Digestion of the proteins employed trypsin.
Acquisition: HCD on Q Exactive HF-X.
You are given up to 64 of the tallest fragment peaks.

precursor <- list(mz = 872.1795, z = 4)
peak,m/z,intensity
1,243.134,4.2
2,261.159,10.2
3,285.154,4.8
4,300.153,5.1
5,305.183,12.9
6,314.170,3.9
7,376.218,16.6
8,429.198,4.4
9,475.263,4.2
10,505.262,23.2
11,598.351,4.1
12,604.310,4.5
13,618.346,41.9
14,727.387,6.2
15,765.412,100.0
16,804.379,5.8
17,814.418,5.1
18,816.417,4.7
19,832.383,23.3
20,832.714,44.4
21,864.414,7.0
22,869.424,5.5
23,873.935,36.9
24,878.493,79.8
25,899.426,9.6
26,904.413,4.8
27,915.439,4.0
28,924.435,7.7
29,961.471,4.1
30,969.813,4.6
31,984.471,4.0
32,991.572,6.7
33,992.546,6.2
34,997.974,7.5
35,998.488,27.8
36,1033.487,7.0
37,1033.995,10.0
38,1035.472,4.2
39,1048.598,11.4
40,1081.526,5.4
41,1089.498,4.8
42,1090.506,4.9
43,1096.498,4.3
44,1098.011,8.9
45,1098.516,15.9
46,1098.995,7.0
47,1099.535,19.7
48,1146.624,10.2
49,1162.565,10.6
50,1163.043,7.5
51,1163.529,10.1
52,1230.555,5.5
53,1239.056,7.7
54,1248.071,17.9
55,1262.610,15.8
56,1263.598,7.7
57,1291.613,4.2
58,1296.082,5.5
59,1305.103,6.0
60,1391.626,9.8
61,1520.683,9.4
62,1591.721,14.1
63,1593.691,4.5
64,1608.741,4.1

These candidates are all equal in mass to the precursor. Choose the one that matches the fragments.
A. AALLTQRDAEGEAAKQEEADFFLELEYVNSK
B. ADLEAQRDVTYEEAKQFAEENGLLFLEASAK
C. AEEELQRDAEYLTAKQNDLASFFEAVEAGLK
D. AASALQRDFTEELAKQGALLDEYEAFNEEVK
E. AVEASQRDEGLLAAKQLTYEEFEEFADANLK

ADLEAQRDVTYEEAKQFAEENGLLFLEASAK, candidate B. b and y ions matched to peaks: 1 for A, 23 for B, 1 for C, 2 for D and 2 for E.

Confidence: secure, 99%
Fragment assignments: int. LE = 243.13; int. LF = 261.16; int. NGL = 285.15; b3 = 300.15; y3 = 305.18; int. LEA = 314.17; y4 = 376.22; b4 = 429.20; int. AKQF = 475.26; y5 = 505.26; y6 = 618.35; y7 = 765.41; b22+++ = 832.38; b22+++ isotope = 832.71; y8 = 878.49; b8 = 899.43; b16-H2O++ = 915.44; b16++ = 924.44; y9 = 991.57; b17++ = 997.97; b9 = 998.49; b18++ = 1033.49; b18++ isotope = 1034.00; y10 = 1048.60; b10-H2O = 1081.53; b19-NH3++ = 1089.50; b19++ = 1098.01; b19++ isotope = 1098.52; b10 = 1099.54; prec+++ = 1162.57; b22-H2O++ = 1239.06; b22++ = 1248.07; b11 = 1262.61; b23-NH3++ = 1296.08; b12 = 1391.63; b13 = 1520.68; b14 = 1591.72